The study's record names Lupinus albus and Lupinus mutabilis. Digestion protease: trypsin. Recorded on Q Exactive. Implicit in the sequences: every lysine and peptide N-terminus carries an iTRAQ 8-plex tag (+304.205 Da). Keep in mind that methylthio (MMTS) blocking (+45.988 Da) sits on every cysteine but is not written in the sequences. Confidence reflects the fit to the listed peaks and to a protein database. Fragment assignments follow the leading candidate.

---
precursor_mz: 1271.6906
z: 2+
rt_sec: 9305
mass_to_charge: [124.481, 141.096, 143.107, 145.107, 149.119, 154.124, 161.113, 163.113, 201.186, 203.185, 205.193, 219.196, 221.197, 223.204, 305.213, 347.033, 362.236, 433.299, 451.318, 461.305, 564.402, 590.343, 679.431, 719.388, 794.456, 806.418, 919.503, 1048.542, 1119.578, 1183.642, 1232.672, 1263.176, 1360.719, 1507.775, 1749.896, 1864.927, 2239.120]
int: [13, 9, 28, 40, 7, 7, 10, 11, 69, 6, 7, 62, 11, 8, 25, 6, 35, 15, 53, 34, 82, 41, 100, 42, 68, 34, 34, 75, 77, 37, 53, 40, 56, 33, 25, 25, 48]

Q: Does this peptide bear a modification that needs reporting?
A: No reportable modification.

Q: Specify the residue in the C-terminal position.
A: K (lysine).

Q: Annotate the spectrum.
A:
  451.318 y1 +K
  564.402 y2 +L
  679.431 y3 +D
  362.236 b1 +G
  461.305 b2 +V
  590.343 b3 +E
  719.388 b4 +E
  806.418 b5 +S
  919.503 b6 +L
  1048.542 b7 +E
  1119.578 b8 +A
  1232.672 b9 +L
  1360.719 b10 +Q
  1507.775 b11 +F
  1749.896 b13 +LE
  1263.176 parent-17^2
  305.213 intact tag

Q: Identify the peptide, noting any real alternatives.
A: GVEESLEALQFLENDLK (99%)

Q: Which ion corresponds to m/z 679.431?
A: The ion observed at m/z 679.431 is y3. It represents the last 3 residues (DLK), charge 1+.